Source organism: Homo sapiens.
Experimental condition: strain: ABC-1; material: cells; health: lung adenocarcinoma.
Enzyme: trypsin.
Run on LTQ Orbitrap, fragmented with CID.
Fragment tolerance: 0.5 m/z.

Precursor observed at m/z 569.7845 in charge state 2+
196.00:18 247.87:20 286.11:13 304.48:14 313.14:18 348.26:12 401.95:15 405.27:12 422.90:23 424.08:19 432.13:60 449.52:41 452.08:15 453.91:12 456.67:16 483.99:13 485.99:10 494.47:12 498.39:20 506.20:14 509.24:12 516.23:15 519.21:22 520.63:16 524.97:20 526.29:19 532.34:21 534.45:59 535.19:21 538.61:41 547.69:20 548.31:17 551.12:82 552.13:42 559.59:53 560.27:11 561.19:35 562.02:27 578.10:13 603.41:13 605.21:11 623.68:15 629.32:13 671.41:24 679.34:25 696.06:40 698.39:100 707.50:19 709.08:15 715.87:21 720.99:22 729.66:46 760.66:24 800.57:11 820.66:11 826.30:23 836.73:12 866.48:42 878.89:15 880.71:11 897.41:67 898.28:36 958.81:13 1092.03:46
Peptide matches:
- LQAQEHGAER | 0.90
Mods: none
Chemical formula: C46H75N17O17
Calculated mass: 1137.5527 Da
Matched intensity: 26%
Cleavages seen: 4 of 9
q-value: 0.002
From protein: Rab GTPase-binding effector protein 2 (RABEP2, Q9H5N1)
Species: Homo sapiens
Observed mass: 1137.554 Da
Ion assignments:
196.00 18 n/a
247.87 20 n/a
286.11 13 y2-H2O
304.48 14 n/a
313.14 18 b3
348.26 12 n/a
401.95 15 n/a
405.27 12 n/a
422.90 23 n/a
424.08 19 n/a
432.13 60 y4
449.52 41 y8++
452.08 15 n/a
453.91 12 n/a
456.67 16 n/a
483.99 13 n/a
485.99 10 n/a
494.47 12 n/a
498.39 20 n/a
506.20 14 n/a
509.24 12 n/a
516.23 15 n/a
519.21 22 n/a
520.63 16 n/a
524.97 20 n/a
526.29 19 n/a
532.34 21 n/a
534.45 59 n/a
535.19 21 n/a
538.61 41 n/a
547.69 20 n/a
548.31 17 n/a
551.12 82 n/a
552.13 42 n/a
559.59 53 n/a
560.27 11 n/a
561.19 35 prec-H2O++
562.02 27 n/a
578.10 13 n/a
603.41 13 n/a
605.21 11 n/a
623.68 15 n/a
629.32 13 n/a
671.41 24 n/a
679.34 25 n/a
696.06 40 n/a
698.39 100 y6
707.50 19 b6
709.08 15 n/a
715.87 21 n/a
720.99 22 n/a
729.66 46 n/a
760.66 24 n/a
800.57 11 n/a
820.66 11 n/a
826.30 23 y7
836.73 12 n/a
866.48 42 n/a
878.89 15 n/a
880.71 11 n/a
897.41 67 y8
898.28 36 y8 M+1
958.81 13 n/a
1092.03 46 n/a